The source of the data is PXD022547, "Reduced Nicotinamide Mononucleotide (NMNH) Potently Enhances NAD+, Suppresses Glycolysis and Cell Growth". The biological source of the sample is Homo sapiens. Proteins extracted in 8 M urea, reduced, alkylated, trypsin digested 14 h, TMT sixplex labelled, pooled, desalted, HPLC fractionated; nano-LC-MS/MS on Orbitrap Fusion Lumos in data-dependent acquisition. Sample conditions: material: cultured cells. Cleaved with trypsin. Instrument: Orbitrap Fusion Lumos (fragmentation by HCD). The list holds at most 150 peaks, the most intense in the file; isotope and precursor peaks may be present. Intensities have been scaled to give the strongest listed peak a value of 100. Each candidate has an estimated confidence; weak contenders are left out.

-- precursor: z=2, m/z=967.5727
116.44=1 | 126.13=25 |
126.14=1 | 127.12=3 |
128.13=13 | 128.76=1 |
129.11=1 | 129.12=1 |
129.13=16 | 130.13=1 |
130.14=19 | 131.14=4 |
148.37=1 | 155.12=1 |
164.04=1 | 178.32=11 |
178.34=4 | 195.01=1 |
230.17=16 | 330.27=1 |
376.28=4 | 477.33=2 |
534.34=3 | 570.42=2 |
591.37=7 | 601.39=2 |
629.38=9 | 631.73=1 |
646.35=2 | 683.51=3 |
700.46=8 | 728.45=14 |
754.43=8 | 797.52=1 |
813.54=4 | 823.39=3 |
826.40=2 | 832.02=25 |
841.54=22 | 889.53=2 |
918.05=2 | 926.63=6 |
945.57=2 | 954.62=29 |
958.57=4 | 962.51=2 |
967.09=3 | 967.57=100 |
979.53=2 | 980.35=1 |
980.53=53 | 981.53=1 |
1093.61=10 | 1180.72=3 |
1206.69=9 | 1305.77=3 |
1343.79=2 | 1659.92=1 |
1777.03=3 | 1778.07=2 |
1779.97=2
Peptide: VGDK(+229.16)VLLPEYGGTK(+229.16) (0.99)
Modified residues: a TMT 6/10/11-plex tag on K4 and a TMT 6/10/11-plex tag on K14; Precursor mass error: +1.0 ppm; Bonds covered: 11 of 13; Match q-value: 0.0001; Source protein: 10 kDa heat shock protein, mitochondrial (HSPE1, P61604); Location: 67-80; Taxon: Homo sapiens; Precursor neutral mass: 1933.131 Da
Labelled peaks: 126.13 (reporter); 127.12 (reporter); 128.13 (reporter); 129.13 (reporter); 130.13 (reporter); 130.14 (reporter); 131.14 (reporter); 230.17 (whole tag); 376.28 (y1); 477.33 (y2); 534.34 (y3); 570.42 (int K(+229.16)VL); 591.37 (y4); 601.39 (a4); 629.38 (b4); 683.51 (int K(+229.16)VLL); 700.46 (a5); 728.45 (b5); 754.43 (y5); 813.54 (a6); 832.02 (y11++); 841.54 (b6); 889.53 (y12++); 926.63 (a7); 954.62 (b7); 958.57 (precursor-H2O++); 962.51 (y7-H2O); 967.57 (precursor++); 980.53 (y7); 981.53 (y7 M+1); 1093.61 (y8); 1180.72 (b9); 1206.69 (y9); 1305.77 (y10)